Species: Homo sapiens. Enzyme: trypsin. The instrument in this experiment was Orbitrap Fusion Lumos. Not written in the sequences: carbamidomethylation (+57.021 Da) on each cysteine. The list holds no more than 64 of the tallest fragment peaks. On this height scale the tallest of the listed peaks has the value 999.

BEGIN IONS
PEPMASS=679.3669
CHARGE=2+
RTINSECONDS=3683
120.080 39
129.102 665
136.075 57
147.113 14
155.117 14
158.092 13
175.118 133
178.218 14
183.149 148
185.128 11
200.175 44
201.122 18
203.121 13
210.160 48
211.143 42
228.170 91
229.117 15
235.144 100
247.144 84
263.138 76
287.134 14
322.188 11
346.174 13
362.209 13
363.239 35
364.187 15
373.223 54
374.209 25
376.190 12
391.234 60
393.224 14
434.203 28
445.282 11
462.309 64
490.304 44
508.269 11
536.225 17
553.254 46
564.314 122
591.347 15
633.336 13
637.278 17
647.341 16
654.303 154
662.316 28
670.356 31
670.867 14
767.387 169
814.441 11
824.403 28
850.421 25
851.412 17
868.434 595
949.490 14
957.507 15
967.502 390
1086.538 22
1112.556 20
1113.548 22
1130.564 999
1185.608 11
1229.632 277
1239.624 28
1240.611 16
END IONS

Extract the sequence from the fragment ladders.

The precursor, m/z 679.3669 with charge state 2+, has neutral mass 1356.719 Da.

Take water plus a proton (19.018) as the start and read the y series from the C-terminus:
y1 175.118: +156.100 = R
y2 322.188: +147.070 = F
y3 393.224: +71.036 = A
y4 553.254: +160.030 = C(+57.02)
y5 654.303: +101.049 = T
y6 767.387: +113.084 = L/I
y7 868.434: +101.047 = T
y8 967.502: +99.068 = V
y9 1130.564: +163.062 = Y
y10 1229.632: +99.068 = V
From the last y ion to the whole peptide (MH+): 128.09 = K

b series (read from the N-terminus; start 1.007, a proton):
b2 228.170: +227.163 = possibly K + V (order not shown)
b3 391.234: +163.064 = Y
b4 490.304: +99.070 = V
b5 591.347: +101.043 = T

Match: KVYVTLTCAFR, calculated mass 1356.722 Da. The mass differences alone cannot distinguish L from I.

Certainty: 0.99
Ions assigned: 175.118 [y1] | 322.188 [y2] | 393.224 [y3] | 553.254 [y4] | 654.303 [y5] | 767.387 [y6] | 868.434 [y7] | 967.502 [y8] | 1130.564 [y9] | 1229.632 [y10] | 228.170 [b2] | 391.234 [b3] | 490.304 [b4] | 591.347 [b5] | 158.092 [y1-NH3] | 536.225 [y4-NH3] | 637.278 [y5-NH3] | 850.421 [y7-H2O] | 851.412 [y7-NH3] | 949.490 [y8-H2O] | 1112.556 [y9-H2O] | 1113.548 [y9-NH3] | 210.160 [b2-H2O] | 211.143 [b2-NH3] | 373.223 [b3-H2O] | 374.209 [b3-NH3] | 200.175 [a2] | 363.239 [a3] | 462.309 [a4] | 670.356 [prec-H2O 2+] | 201.122 [internal VT] | 235.144 [internal VY-CO] | 263.138 [internal VY] | 346.174 [internal YVT-H2O] | 362.209 [internal VYV] | 364.187 [internal YVT] | 120.080 [immonium F] | 136.075 [immonium Y]